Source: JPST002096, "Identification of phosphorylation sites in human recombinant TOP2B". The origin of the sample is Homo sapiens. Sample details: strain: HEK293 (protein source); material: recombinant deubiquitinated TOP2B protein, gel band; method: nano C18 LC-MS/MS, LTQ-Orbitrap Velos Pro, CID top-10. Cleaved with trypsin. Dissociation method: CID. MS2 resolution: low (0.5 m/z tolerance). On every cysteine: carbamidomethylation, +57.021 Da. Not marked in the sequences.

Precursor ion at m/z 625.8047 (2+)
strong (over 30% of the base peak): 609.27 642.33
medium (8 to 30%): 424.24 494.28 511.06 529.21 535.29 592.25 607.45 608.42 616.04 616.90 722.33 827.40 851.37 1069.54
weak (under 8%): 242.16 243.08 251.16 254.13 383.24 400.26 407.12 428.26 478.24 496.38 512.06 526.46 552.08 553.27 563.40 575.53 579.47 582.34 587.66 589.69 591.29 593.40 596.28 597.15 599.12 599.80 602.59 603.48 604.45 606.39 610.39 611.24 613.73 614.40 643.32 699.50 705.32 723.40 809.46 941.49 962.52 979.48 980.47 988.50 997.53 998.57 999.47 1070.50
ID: GTIQELGQNQY
Reliability: almost certain
Modifications: none
Theoretical neutral mass: 1249.5939 Da
Mass error: +0.8 ppm
Bond coverage: 8 of 10
Protein: DNA topoisomerase 2-beta (TOP2B, Q02880)
Position in protein: 918-928
Taxon: Homo sapiens
Termini: one end was not made by the enzyme
Order taken from the database: G1-I3
Ions assigned: {"609.27": "y5", "642.33": "b6", "722.33": "y6", "851.37": "y7", "529.21": "b5", "827.40": "b8", "592.25": "y5-NH3", "1069.54": "b10", "424.24": "y3", "535.29": "y4-NH3", "610.39": "y5 iso1", "979.48": "y8", "699.50": "b7", "593.40": "y5-NH3 iso1", "643.32": "b6 iso1", "400.26": "b4", "254.13": "b3-H2O", "591.29": "y5-H2O", "705.32": "y6-NH3", "723.40": "y6 iso1", "383.24": "b4-NH3", "809.46": "b8-H2O", "407.12": "y3-NH3", "941.49": "b9", "1070.50": "b10 iso1", "980.47": "y8 iso1"}